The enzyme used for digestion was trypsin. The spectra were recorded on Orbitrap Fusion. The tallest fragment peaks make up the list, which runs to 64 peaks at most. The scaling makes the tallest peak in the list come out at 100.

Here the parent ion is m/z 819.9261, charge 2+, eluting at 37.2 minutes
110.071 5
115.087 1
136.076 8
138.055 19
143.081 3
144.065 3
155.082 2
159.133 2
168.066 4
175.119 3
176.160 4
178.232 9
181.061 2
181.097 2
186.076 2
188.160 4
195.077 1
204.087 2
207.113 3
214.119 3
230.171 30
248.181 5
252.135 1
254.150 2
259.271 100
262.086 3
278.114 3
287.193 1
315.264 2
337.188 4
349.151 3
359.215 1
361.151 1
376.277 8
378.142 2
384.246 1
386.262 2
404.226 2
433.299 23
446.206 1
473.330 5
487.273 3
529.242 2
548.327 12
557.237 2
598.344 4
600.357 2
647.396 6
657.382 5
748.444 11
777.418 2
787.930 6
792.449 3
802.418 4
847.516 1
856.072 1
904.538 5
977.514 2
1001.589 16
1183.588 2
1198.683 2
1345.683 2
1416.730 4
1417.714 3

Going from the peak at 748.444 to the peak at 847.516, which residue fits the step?
Taking the difference yields 99.072, in agreement with valine (V), residue mass 99.068.

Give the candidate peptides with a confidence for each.
AAAYNM(ox)PGVTVDGK(tmt) (confidence 0.99)

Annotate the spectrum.
115.09 [a2], 136.08 [imm. Y], 143.08 [b2], 214.12 [b3], 230.17 [cleaved tag], 254.15 [int. PGV], 349.15 [int. AYN], 376.28 [y1], 433.30 [y2], 548.33 [y3], 647.40 [y4], 748.44 [y5], 787.93 [p-CH4SO++], 847.52 [y6], 904.54 [y7], 1001.59 [y8]

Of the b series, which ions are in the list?
b2 and b3.

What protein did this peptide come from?
Acetoin:2,6-dichlorophenolindophenol oxidoreductase subunit alpha (acoA, O31404), residues 203 to 216.

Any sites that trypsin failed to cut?
None present.